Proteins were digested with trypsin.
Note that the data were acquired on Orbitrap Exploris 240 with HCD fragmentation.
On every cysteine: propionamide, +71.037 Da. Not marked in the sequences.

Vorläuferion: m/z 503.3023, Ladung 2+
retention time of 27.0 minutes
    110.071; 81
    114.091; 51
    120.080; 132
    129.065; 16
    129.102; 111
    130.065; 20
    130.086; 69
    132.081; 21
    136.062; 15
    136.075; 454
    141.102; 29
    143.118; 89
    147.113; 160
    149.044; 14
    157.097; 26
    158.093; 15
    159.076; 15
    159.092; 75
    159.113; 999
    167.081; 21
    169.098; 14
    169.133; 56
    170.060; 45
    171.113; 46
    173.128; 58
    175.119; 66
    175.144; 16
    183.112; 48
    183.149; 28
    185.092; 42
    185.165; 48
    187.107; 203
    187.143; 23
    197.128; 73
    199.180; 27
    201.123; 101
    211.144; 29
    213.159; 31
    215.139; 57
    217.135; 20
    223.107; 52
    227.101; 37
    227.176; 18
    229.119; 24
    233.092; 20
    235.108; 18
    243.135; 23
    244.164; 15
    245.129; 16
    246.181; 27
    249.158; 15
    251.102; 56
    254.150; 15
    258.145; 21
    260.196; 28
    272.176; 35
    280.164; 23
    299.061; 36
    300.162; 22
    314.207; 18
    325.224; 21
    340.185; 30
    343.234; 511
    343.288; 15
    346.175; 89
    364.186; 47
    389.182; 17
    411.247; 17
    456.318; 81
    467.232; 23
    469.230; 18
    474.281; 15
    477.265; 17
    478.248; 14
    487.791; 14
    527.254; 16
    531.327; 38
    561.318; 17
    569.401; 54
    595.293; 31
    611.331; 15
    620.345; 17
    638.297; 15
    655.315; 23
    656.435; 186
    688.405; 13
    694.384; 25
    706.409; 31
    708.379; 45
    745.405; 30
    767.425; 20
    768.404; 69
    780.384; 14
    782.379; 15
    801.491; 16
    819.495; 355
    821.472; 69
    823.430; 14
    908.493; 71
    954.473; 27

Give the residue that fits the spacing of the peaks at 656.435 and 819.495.
The step is 163.060; tyrosine (Y) has residue mass 163.063 and matches it.

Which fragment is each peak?
y1 +K at 147.113, y2 +V at 246.181, y3 +P at 343.234, y4 +L at 456.318, y5 +L at 569.401, y6 +S at 656.435, y7 +Y at 819.495, b2 +SV at 187.107, y1-18 at 129.102, y1-17 at 130.086, y3-18 at 325.224, y7-18 at 801.491, b2-18 at 169.098, a2 at 159.113, internal PV-28 at 169.133, internal SL-28 at 173.128, internal SL-18 at 183.112, internal LP-28 at 183.149, internal PV at 197.128, internal LL-28 at 199.180, internal SL at 201.123, internal LP at 211.144, internal YS-28 at 223.107, internal LL at 227.176, internal YS-18 at 233.092, internal YS at 251.102, internal SLL at 314.207, internal YSL-18 at 346.175, internal YSL at 364.186, immonium Y at 136.075

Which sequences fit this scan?
- SVYSLLPVK (0.99)

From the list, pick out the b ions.
b2.

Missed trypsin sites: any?
None were missed.

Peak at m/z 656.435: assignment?
What appears at m/z 656.435 is y6, namely the last 6 residues (SLLPVK), charge 1+.

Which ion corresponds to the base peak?
m/z 159.113, ion a2, the first 2 residues (SV), charge 1+, minus CO.